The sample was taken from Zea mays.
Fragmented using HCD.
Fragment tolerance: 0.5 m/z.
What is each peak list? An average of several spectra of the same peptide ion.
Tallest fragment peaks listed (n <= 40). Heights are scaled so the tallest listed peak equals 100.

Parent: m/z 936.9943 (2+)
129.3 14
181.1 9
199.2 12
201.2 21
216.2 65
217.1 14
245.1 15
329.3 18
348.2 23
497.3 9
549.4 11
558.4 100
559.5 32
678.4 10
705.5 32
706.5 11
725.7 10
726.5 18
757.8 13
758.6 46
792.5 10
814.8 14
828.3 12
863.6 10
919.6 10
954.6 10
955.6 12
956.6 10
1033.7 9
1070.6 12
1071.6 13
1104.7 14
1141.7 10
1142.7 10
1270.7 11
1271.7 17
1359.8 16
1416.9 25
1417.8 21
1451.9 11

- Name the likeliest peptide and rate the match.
  TNIQGPSAANTLFPINSK
Est. probability: 0.99

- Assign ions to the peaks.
  558.4 is y5, 216.2 is b2, 559.5 is y5 13C, 705.5 is y6, 1416.9 is y14, 348.2 is y3, 1417.8 is y14 13C, 329.3 is b3, 1359.8 is y13, 1104.7 is y10, 199.2 is b2-NH3, 706.5 is y6 13C, 919.6 is y8, 954.6 is b10, 1033.7 is y9, 497.3 is b5-NH3

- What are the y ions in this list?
  y3, y5, y6, y8, y9, y10, y13 and y14.

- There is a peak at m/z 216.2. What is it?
  At m/z 216.2 the ion is b2, which denotes the first 2 residues (TN), charge 1+.

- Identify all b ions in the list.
  b2, b3 and b10.

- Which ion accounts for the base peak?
  It is y5 at m/z 558.4: the last 5 residues (PINSK), charge 1+.